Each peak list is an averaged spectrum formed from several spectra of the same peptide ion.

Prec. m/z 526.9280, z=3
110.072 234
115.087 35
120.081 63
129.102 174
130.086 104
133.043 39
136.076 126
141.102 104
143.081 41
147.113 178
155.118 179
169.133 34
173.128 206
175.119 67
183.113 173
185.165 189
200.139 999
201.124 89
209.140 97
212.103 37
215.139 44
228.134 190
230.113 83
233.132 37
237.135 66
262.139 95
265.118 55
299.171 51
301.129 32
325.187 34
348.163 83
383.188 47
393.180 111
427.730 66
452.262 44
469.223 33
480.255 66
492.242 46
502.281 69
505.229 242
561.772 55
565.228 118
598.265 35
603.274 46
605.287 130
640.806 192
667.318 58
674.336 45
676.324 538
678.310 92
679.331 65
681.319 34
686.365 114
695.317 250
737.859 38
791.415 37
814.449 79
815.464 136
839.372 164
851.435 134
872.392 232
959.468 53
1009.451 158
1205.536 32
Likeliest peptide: NIAASIHGHIGDMDK
Match confidence: 99%
Modified residues: none | Calculated monoisotopic mass: 1577.7620 Da | From protein: Probable hypoxanthine oxidase XdhD (xdhD, Q46814)
Peak assignments: 200.14 = a2, 676.32 = y13^2, 505.23 = y9^2, 110.07 = imm H, 872.39 = y8, 173.13 = int SI-CO, 640.81 = y12^2, 228.13 = b2, 147.11 = y1, 129.10 = y1-H2O, 183.11 = int SI-H2O, 1009.45 = y9, 605.29 = y11^2, 565.23 = y5, 393.18 = y3, 130.09 = y1-NH3, 262.14 = y2, 678.31 = y6, 201.12 = int SI, 230.11 = int AAS, 667.32 = y13-H2O^2, 561.77 = y10^2, 299.17 = b3, 143.08 = int AA, 212.10 = int AAS-H2O, 115.09 = int AA-CO

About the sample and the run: Sample organism: Escherichia coli. Fragmentation method: HCD.